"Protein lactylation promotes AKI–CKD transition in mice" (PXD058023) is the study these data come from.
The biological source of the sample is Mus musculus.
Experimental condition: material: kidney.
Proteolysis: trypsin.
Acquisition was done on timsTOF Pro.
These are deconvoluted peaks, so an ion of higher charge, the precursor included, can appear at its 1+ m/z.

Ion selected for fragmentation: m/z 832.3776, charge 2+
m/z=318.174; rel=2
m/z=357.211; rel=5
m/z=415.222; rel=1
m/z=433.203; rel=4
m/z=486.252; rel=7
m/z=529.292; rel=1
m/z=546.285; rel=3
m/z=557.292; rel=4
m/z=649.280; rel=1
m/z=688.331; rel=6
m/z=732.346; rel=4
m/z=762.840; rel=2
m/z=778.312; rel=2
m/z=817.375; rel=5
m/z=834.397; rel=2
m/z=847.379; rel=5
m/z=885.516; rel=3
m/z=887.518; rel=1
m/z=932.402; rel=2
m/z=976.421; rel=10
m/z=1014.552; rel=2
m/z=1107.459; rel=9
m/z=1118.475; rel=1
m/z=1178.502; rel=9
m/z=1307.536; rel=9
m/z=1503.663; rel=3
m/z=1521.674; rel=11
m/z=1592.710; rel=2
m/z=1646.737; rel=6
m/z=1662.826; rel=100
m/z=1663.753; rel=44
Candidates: {"AAK[+86.0368]EAMEDGEIDGNK": 0.90}
Molecular formula: C67H110N18O29S
Calculated monoisotopic mass: 1662.7407 Da
Error: -0.0 ppm
Share of listed intensity explained: 55%
Bond coverage: 11 of 14
Source protein: Nucleolin (Ncl, P09405)
Protein positions: 622-636
Protein's organism: Mus musculus
Precursor neutral mass: 1662.741 Da
Assignments: 318.174 -> y3, 357.211 -> b3, 433.203 -> y4, 486.252 -> b4, 546.285 -> y5, 557.292 -> b5, 688.331 -> b6, 732.346 -> y7, 817.375 -> b7, 847.379 -> y8, 932.402 -> b8, 976.421 -> y9, 1107.459 -> y10, 1118.475 -> b10, 1178.502 -> y11, 1307.536 -> y12, 1503.663 -> y13-H2O, 1521.674 -> y13, 1592.710 -> y14, 1663.753 -> precursor